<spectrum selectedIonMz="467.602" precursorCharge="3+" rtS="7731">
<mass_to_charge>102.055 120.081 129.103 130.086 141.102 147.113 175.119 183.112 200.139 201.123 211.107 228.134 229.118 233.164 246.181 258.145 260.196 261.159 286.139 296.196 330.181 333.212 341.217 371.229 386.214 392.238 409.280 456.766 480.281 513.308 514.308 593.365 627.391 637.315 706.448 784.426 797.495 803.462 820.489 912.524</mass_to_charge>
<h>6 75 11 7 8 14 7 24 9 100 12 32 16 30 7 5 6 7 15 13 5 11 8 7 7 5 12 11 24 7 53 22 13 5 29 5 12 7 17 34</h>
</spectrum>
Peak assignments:
mz,ion
147.113,y1
514.308,y4
627.391,y5
797.495,y7
912.524,y8
456.766,y8++
513.308,y9++
229.118,b2
129.103,y1-H2O
130.086,y1-NH3
211.107,b2-H2O
201.123,a2
233.164,internal-LF-CO
261.159,internal-LF
286.139,internal-LN(deam)G
120.081,imm F
Putative peptide: DLFLN(deam)GLLPNRK - secure, 99%
Elemental formula: C64H105N17O18 | Intensity explained: 60% | Cleavages seen: 7 of 11 | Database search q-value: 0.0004 | Source protein: Ribosome biogenesis protein MAK21 (MAK21, Q12176) | Protein positions: 329-340 | Observed mass: 1399.784 Da | Order not fixed by the main ion series: D1-L2, G6-L7, P9-R11

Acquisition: The sample was taken from Saccharomyces cerevisiae. Recorded for this sample: material: whole cell lysate, affinity pulldown eluate; medium: YPD; time: mid-exponential phase. The sample was digested using trypsin. The data come from Q Exactive.